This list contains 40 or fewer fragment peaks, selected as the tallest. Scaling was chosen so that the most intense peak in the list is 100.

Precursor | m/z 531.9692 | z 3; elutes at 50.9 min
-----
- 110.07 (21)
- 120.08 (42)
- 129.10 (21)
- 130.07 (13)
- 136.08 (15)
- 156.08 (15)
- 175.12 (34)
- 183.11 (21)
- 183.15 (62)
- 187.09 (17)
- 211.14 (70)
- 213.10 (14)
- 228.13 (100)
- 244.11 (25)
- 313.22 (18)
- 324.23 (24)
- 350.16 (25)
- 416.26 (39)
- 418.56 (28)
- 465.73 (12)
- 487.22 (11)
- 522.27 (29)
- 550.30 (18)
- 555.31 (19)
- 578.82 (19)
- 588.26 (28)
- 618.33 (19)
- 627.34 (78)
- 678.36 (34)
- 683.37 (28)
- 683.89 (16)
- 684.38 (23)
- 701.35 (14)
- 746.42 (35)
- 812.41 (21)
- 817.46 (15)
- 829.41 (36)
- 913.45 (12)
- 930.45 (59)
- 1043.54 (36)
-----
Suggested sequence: AGVLPLLTGAITHHGH
Estimated confidence: 99%
Mods: none; Error: +4.4 ppm; Species: Homo sapiens; Neutral mass: 1592.886 Da; Order taken from the database: A1-V3, G9-A10
Marked peaks: Imm-H (110.07); y1 (156.08); int(LP-28) (183.15); int(LP) (211.14); y2 (213.10); b3 (228.13); y4(2+) (244.11); int(LPL) (324.23); y3 (350.16); y9(2+) (465.73); y4 (487.22); y10(2+) (522.27); y11(2+) (578.82); y5 (588.26); y12-18(2+) (618.33); y12(2+) (627.34); y13(2+) (683.89); y6 (701.35); y8 (829.41); y9 (930.45); y10 (1043.54)

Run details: The sample originates from Homo sapiens. Fragmentation technique: HCD.